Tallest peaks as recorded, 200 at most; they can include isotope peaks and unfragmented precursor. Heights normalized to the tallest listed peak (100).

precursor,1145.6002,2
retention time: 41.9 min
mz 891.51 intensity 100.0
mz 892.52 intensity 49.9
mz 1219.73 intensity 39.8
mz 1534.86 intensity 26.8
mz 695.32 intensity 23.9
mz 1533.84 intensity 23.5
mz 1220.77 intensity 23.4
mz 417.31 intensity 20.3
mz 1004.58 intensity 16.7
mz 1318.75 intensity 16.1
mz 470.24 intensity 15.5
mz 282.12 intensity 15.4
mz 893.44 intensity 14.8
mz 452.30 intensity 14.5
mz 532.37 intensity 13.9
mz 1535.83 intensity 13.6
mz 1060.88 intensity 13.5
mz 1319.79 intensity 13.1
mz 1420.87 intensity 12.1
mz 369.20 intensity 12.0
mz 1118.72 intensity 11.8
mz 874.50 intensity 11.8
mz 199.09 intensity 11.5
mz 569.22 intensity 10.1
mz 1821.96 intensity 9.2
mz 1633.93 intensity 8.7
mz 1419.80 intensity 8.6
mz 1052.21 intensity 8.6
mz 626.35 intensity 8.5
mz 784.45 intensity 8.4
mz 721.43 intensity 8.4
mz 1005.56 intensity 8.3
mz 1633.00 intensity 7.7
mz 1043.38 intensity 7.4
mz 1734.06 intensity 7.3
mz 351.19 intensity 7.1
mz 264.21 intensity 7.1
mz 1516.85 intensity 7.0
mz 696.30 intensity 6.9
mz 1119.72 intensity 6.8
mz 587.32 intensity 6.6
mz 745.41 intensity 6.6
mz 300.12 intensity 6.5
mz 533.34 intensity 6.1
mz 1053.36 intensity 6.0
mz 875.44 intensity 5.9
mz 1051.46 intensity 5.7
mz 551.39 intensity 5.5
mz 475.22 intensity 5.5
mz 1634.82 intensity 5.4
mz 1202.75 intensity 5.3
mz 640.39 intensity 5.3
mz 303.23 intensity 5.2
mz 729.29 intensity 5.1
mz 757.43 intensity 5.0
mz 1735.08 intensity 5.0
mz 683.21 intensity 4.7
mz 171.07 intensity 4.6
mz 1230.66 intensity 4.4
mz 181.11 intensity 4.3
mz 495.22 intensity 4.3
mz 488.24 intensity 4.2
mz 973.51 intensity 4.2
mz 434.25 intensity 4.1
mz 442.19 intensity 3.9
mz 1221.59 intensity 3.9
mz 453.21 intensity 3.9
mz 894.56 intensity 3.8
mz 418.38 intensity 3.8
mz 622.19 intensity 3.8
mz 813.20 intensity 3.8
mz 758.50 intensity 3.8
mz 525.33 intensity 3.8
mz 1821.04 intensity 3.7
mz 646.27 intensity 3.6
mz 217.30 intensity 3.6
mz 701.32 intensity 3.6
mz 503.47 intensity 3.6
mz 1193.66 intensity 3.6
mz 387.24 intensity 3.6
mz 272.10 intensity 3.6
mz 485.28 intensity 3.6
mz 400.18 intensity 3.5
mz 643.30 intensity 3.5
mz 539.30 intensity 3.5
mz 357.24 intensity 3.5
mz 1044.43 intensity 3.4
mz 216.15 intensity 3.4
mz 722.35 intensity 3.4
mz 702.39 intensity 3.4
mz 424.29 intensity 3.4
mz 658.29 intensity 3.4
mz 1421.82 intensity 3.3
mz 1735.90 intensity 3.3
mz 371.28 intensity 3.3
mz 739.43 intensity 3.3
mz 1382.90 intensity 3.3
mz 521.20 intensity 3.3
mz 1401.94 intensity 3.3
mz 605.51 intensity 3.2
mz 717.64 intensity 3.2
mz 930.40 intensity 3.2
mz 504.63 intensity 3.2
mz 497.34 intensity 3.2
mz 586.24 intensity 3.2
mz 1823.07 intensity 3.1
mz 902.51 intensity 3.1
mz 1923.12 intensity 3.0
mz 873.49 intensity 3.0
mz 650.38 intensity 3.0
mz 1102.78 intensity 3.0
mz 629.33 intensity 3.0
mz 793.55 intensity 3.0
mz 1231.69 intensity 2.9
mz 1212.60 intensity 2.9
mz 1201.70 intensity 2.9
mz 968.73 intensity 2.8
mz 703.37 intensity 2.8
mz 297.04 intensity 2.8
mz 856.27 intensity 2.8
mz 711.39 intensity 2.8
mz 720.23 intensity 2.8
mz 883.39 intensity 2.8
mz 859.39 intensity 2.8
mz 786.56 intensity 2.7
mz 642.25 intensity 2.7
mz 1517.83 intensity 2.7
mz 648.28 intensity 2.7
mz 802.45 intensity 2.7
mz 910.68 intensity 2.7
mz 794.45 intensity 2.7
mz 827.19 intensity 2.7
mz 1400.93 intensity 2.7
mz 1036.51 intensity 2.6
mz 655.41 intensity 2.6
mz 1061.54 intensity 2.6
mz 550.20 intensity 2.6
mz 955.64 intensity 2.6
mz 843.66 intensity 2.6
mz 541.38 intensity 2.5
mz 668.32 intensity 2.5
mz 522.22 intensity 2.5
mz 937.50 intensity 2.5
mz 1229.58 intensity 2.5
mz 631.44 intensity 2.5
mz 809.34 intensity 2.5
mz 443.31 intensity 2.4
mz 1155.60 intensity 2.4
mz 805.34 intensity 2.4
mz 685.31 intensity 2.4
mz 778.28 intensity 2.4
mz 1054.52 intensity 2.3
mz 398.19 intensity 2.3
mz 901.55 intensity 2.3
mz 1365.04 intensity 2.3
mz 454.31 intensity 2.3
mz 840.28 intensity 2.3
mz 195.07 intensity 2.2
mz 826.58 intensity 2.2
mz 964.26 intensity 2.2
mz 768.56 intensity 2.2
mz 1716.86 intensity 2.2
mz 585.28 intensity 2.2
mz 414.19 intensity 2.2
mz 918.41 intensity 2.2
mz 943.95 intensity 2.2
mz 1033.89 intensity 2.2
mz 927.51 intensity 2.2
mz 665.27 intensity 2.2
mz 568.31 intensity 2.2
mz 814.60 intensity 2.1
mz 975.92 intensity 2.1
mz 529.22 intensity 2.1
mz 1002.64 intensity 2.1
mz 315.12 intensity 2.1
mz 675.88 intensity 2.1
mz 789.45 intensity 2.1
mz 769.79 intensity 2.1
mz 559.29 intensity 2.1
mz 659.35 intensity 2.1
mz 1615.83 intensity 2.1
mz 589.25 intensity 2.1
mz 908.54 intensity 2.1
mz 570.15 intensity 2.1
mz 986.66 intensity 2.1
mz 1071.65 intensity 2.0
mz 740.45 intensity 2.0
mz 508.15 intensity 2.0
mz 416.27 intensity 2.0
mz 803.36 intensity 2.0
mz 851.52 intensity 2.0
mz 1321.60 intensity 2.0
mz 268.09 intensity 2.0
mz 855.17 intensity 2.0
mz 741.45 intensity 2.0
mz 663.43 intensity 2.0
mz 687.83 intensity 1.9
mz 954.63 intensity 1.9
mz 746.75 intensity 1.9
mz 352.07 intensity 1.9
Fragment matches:
171.07,b2
303.23,y3
351.19,b4-H2O
352.07,b4-H2O isotope
369.20,b4
417.31,y4
418.38,y4 isotope
452.30,b5-H2O
453.21,b5-H2O isotope
470.24,b5
532.37,y5
533.34,y5 isotope
539.30,b6-H2O
640.39,b7-H2O
658.29,b7
695.32,y6
696.30,y6 isotope
739.43,b8-H2O
740.45,b8-H2O isotope
757.43,b8
794.45,y7
873.49,y8-H2O
874.50,y8-NH3
875.44,y8-NH3 isotope
891.51,y8
892.52,y8 isotope
954.63,b10-H2O
1004.58,y9
1005.56,y9 isotope
1060.88,y20 2+
1071.65,b11
1118.72,y10
1119.72,y10 isotope
1155.60,b12-NH3
1201.70,y11-H2O
1219.73,y11
1220.77,y11 isotope
1318.75,y12
1319.79,y12 isotope
1419.80,y13
1516.85,y14-NH3
1517.83,y14-NH3 isotope
1533.84,y14
1534.86,y14 isotope
1615.83,y15-NH3
1633.00,y15
1633.93,y15 isotope
1821.04,y17
Sequence: GLPTTSTVNTVTNIPVYDNGVK, 0.99
Chemical formula: C100H164N26O35 | Precursor mass error: +0.3 ppm | Matched intensity: 51% | Order not fixed by the main ion series: G1-L2, P3-T4, S6-T7, G20-K22

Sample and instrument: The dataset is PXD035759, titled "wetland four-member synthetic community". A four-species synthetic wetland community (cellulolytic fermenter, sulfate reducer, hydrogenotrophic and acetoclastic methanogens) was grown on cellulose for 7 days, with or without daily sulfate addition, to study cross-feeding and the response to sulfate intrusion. The sample: organism: Ruminiclostridium cellulolyticum + Desulfovibrio vulgaris + Methanospirillum hungatei + Methanosaeta concilii; strain: H10 + Hildenborough + JF-1 + GP6; material: cells (quad-culture cell pellet); medium: modified VM medium with 10 g/L cellulose. Proteins were cut into peptides with trypsin. Precursors were fragmented using HCD; instrument: LTQ Orbitrap Elite. Fragment masses are of low resolution, good to about 0.5 m/z.